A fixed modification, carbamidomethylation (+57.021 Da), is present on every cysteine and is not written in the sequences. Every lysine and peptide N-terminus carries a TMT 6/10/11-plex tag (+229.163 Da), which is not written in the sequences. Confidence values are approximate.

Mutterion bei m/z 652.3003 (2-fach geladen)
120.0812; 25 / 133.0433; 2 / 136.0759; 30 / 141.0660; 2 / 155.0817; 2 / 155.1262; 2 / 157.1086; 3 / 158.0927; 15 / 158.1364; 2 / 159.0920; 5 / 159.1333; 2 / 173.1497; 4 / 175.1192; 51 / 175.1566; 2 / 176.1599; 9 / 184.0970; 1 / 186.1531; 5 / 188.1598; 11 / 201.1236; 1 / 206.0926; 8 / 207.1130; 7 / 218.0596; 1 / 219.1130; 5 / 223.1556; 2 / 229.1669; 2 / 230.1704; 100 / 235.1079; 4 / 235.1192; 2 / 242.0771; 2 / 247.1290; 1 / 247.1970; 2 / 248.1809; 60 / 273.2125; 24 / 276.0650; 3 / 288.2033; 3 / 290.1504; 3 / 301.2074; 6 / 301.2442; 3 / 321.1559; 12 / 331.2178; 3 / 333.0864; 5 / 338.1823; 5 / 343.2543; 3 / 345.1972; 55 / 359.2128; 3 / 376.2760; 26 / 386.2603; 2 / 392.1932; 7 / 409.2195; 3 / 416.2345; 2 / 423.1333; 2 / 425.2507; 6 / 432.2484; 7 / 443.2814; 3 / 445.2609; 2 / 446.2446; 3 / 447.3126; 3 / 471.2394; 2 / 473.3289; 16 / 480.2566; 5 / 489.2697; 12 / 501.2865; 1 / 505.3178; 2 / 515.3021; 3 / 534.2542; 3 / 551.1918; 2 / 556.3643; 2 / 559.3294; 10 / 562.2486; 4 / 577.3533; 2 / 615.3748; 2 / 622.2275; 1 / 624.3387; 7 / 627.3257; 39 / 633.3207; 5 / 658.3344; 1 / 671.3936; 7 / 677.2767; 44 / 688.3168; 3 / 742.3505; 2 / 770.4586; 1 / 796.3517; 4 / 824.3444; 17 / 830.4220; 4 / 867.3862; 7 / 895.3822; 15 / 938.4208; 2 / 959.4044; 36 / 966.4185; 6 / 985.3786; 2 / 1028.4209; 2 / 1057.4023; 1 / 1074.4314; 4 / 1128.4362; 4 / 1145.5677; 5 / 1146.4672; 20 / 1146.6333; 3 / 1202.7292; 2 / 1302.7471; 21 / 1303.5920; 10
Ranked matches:
  DGCDFAAYR: 99%
Monoisotopic mass: 1302.5866 Da; Mass error: -0.4 ppm; Share of listed intensity explained: 59%; Bond coverage: 7 of 8; Neutral mass: 1302.586 Da; Residues whose order the peaks leave open: G2-C3
Annotation: 120.0812 Imm-F | 133.0433 Imm-C(cam) | 136.0759 Imm-Y | 157.1086 y1-H2O | 158.0927 y1-NH3 | 175.1192 y1 | 207.1130 AY-CO internal | 218.0596 GC internal | 219.1130 FA internal | 230.1704 whole tag | 235.1079 AY internal | 276.0650 CD internal | 290.1504 FAA internal | 321.1559 y2-NH3 | 333.0864 GCD internal | 338.1823 y2 | 345.1972 b1 | 392.1932 y3-NH3 | 409.2195 y3 | 423.1333 CDF internal | 480.2566 y4 | 534.2542 a3 | 562.2486 b3 | 627.3257 y5 | 677.2767 b4 | 742.3505 y6 | 796.3517 a5 | 824.3444 b5 | 867.3862 a6 | 895.3822 b6 | 938.4208 a7 | 959.4044 y8 | 966.4185 b7 | 1303.5920 precursor

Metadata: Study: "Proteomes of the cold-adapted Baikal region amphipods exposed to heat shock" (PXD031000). Protease: trypsin. Note that the instrument was Q Exactive. Fragment peaks have been charge-reduced to 1+ wherever their charge could be determined.